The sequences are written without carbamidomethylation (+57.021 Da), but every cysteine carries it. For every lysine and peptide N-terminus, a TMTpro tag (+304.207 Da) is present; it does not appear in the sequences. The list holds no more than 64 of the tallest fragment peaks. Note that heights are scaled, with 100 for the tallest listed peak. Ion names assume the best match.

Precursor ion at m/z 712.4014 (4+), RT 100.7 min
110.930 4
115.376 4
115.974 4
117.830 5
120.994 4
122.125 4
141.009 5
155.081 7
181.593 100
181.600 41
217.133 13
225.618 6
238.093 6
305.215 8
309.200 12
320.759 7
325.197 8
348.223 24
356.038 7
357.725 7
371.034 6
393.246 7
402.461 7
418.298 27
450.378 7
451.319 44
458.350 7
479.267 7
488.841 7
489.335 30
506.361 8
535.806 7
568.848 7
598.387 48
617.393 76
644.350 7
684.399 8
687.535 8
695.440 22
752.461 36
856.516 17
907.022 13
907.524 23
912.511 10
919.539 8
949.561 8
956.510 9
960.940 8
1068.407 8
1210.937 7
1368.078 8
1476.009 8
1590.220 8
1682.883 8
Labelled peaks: 451.32 -> y_1, 598.39 -> y_2, 695.44 -> y_3, 348.22 -> y_3^2+, 752.46 -> y_4, 418.30 -> b_1, 489.34 -> b_2, 617.39 -> b_3, 856.52 -> b_6, 907.02 -> b_16-98^2+, 155.08 -> int. GP, 325.20 -> int. PAR, 305.22 -> tag ion, 907.52 -> b_16-98^2+ 13C
First choice: IAQPAAPPARPAS(+79.97)ALNLAGPFK, probability 0.90
Elemental formula: C115[13C]14H211N30[15N]4O35P
Monoisotopic mass: 2845.5865 Da
Precursor mass error: -3.5 ppm
Matched intensity: 48%
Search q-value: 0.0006
Source protein: Synaptopodin-2 (Synpo2, Q91YE8)
Residues: 801-822

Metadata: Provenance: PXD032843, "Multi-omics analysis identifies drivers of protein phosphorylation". The biological material was derived from Mus musculus. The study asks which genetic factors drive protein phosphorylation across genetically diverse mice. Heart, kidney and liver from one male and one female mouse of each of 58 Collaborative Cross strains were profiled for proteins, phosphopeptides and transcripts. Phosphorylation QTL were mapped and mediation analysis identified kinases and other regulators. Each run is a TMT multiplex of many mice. The digest was prepared with trypsin. Which fragmentation method? HCD.